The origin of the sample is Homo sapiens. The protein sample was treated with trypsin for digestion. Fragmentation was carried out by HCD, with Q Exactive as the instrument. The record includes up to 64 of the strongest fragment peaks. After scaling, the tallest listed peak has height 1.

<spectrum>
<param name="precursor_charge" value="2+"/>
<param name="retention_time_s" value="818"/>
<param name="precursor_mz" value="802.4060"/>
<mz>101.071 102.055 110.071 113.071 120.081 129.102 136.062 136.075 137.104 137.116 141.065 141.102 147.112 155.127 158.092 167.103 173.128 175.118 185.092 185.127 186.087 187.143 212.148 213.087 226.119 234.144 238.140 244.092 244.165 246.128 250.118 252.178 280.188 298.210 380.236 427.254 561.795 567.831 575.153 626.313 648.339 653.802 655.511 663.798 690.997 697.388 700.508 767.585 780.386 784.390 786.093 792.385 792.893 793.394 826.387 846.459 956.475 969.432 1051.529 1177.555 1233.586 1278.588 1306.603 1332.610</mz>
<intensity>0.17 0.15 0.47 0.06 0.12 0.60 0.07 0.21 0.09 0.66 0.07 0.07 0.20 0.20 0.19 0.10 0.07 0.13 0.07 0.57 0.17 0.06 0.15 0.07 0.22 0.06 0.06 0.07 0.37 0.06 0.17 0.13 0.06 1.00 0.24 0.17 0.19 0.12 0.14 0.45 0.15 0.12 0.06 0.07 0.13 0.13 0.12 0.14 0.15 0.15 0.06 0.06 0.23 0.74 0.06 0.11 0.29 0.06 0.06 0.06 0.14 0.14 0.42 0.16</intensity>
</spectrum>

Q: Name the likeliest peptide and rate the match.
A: K(+8)SEER(+10)PMTAEELR(+10)
ID confidence: 99%
Runners-up: -

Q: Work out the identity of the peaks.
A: 102.055 -> immonium E; 185.127 -> y1; 298.210 -> y2; 427.254 -> y3; 561.795 -> y9^2; 626.313 -> y10^2; 648.339 -> b5; 653.802 -> b11^2; 793.394 -> parent-H2O^2; 956.475 -> y8; 1177.555 -> b10; 1306.603 -> b11

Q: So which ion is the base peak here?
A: The peak at m/z 298.210 is assigned to y2, which represents the last 2 residues (LR), charge 1+.

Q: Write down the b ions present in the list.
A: b5, b10 and b11.